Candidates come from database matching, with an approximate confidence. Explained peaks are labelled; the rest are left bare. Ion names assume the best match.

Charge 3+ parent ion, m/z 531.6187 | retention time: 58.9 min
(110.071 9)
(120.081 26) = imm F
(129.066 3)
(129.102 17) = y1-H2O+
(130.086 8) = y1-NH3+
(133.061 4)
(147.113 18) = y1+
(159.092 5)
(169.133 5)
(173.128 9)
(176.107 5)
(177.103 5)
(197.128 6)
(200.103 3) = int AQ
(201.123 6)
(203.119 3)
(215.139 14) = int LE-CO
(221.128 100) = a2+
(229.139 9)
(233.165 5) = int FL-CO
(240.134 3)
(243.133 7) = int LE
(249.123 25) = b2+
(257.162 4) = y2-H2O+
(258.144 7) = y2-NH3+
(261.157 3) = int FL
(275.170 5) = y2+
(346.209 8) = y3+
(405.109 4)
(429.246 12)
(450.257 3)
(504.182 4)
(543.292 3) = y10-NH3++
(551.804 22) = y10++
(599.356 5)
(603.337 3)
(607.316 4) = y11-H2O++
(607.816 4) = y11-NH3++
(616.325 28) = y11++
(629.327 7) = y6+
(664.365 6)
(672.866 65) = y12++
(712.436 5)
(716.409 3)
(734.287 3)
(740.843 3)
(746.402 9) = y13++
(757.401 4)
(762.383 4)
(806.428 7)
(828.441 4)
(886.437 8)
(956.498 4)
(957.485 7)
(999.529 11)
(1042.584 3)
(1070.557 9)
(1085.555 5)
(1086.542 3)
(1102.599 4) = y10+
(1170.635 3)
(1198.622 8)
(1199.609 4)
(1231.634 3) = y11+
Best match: TFLEGFRLPGEAQK (prob. 99%)
Modifications: none
Molecular formula: C73H113N19O21
Theoretical neutral mass: 1591.8358 Da
Mass error: -1.0 ppm
Share of listed intensity explained: 66%
Bonds covered: 8 of 13
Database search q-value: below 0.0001
Residues the ladder does not order: G5-L8, P9-E11

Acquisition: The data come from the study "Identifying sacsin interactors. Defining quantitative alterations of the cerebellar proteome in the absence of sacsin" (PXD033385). Species in the dataset: Homo sapiens and Mus musculus. Experimental condition: strain: C57BL/6; material: cerebellum; genotype: wild type; extract: whole tissue lysate (8 M urea); method: Orbitrap Exploris 480. Peptides were produced with trypsin as the protease. These are HCD spectra.